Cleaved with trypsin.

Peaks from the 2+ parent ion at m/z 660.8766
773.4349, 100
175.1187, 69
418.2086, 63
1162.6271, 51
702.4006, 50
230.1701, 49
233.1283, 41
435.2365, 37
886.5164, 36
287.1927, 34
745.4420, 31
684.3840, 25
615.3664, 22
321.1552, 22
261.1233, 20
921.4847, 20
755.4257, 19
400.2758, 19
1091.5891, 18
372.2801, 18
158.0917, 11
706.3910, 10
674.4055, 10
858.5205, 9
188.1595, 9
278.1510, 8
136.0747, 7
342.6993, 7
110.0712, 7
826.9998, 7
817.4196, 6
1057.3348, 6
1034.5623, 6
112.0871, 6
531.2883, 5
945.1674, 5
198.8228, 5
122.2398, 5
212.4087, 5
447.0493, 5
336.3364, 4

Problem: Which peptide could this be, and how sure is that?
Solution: [+229.1629]-GLSQSALPYR - 99%

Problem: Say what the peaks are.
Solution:
b6 773.4349
y1 175.1187
y3-NH3 418.2086
b5 702.4006
tag ion 230.1701
internal PY-CO 233.1283
y3 435.2365
b7 886.5164
b1 287.1927
a6 745.4420
b5-H2O 684.3840
b4 615.3664
y2-NH3 321.1552
internal PY 261.1233
y8 921.4847
b6-H2O 755.4257
b2 400.2758
a2 372.2801
y1-NH3 158.0917
y6 706.3910
a5 674.4055
a7 858.5205
immonium Y 136.0747
y7-NH3 817.4196
y9 1034.5623
immonium R-NH3 112.0871
y4-NH3 531.2883

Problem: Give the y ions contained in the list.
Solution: y1, y3, y6, y8 and y9.

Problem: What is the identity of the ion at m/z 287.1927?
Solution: m/z 287.1927 is assigned as b1, that is, the first residue (G), charge 1+.

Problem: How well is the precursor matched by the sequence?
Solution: From the calculated m/z, 660.8773, an error of -1.1 ppm follows.